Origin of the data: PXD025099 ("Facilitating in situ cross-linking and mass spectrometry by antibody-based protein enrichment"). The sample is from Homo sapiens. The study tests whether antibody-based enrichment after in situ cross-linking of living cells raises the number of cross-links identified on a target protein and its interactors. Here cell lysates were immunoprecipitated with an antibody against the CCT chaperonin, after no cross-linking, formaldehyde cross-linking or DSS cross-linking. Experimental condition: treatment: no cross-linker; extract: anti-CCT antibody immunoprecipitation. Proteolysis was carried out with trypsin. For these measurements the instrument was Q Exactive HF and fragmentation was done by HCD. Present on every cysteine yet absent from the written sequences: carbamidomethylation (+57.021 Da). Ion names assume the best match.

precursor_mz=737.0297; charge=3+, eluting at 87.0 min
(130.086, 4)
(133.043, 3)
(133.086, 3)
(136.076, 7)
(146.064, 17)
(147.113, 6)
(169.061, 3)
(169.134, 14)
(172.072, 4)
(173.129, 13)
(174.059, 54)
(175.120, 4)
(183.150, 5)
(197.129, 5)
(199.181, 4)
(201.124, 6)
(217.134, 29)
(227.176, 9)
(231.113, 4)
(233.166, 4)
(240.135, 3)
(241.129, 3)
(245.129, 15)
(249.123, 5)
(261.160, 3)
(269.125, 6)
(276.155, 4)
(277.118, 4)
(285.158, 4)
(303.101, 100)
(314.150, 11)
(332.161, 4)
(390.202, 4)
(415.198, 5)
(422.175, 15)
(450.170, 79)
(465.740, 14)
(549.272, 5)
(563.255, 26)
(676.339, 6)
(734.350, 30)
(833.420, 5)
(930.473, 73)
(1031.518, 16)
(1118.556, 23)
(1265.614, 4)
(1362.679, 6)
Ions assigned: {"130.09": "y1-NH3", "133.04": "imm(C(cam))", "146.06": "a1", "147.11": "y1", "169.13": "int PV-CO", "172.07": "int GN", "174.06": "b1", "197.13": "int PV", "199.18": "int LL-CO", "217.13": "int PF-CO", "227.18": "int LL", "233.17": "int FL-CO", "245.13": "int PF", "249.12": "int EF-CO", "261.16": "int FL", "269.13": "int GNP", "276.16": "y2", "277.12": "int EF", "285.16": "int LGN", "303.10": "b2", "314.15": "int PFS-H2O", "332.16": "int PFS", "390.20": "int EFL", "422.18": "a3", "450.17": "b3", "465.74": "y8²⁺", "549.27": "y4", "563.26": "b4", "676.34": "b5", "734.35": "y6", "833.42": "y7", "930.47": "y8", "1031.52": "y9", "1118.56": "y10", "1265.61": "y11", "1362.68": "y12"}
Match: [Acetyl]-MEFLLGNPFSTPVGQCLEK
How sure: almost certain, 99%
Elemental formula: C99H153N23O30S2
Explained intensity: 92%
Bond coverage: 15 of 18
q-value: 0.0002
From protein: TOM1-like protein 2 (TOM1L2, Q6ZVM7)
Protein positions: 1-19
Protein's organism: Homo sapiens
Residues the ladder does not order: G6-N7, G14-Q15, C16-L17